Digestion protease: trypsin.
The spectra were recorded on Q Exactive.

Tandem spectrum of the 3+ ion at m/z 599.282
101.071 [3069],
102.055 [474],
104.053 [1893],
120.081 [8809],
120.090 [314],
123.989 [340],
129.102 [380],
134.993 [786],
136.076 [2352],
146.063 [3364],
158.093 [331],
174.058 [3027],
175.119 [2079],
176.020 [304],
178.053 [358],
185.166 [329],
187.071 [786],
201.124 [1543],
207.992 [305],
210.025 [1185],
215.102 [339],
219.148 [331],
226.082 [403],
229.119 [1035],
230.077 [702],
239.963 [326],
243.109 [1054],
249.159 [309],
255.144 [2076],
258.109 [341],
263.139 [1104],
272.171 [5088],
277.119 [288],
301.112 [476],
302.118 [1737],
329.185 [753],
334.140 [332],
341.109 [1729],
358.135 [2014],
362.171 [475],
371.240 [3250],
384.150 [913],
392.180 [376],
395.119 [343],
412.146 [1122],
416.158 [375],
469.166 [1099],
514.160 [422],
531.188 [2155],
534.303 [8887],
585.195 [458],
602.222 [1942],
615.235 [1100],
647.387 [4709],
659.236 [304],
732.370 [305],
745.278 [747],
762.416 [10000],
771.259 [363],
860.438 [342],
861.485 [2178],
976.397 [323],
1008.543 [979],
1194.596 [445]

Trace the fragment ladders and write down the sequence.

Precursor record: m/z 599.282 | charge 3+ | neutral mass 1794.824 Da.

Starting from water plus a proton (19.018), the y series reads from the C-terminus:
y1 175.119: +156.101 = R
y2 272.171: +97.052 = P
y3 371.240: +99.069 = V
y4 534.303: +163.063 = Y
y5 647.387: +113.084 = L/I
y6 762.416: +115.029 = D
y7 861.485: +99.069 = V
y8 1008.543: +147.058 = F
Beyond the last y ion, up to the whole peptide (MH+): 787.29 = a stretch of undetermined residues

With a proton (1.007) as the starting point, the b ladder from the N-terminus reads:
b1 174.058: +173.051 = M with the terminal +42.01
b2 302.118: +128.060 = Q
b3 416.158: +114.040 = N
b4 531.188: +115.030 = D
b5 602.222: +71.034 = A
b6 659.236: +57.014 = G

From b 659.236, y 1008.543 and the neutral mass: 129.06 = E

This spectrum was matched to (ac)-MQNDAGEFVDLYVPR, which has a computed mass of 1794.825 Da. The mass differences alone cannot distinguish L from I.

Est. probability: 99%
Peak identities: 101.071 = imm Q, 102.055 = imm E, 104.053 = imm M, 120.081 = imm F, 136.076 = imm Y, 146.063 = a1, 158.093 = y1-NH3, 174.058 = b1, 175.119 = y1, 187.071 = DA internal, 201.124 = DL-CO internal, 215.102 = VD internal, 229.119 = DL internal, 230.077 = ND internal, 243.109 = QN internal, 255.144 = y2-NH3, 258.109 = AGE internal, 263.139 = YV internal, 272.171 = y2, 277.119 = EF internal, 301.112 = NDA internal, 302.118 = b2, 334.140 = GEF internal, 358.135 = QND internal, 362.171 = FVD internal, 371.240 = y3, 392.180 = DLY internal, 416.158 = b3, 514.160 = b4-NH3, 531.188 = b4, 534.303 = y4, 585.195 = b5-NH3, 602.222 = b5, 647.387 = y5, 659.236 = b6, 762.416 = y6, 771.259 = b7-NH3, 861.485 = y7, 1008.543 = y8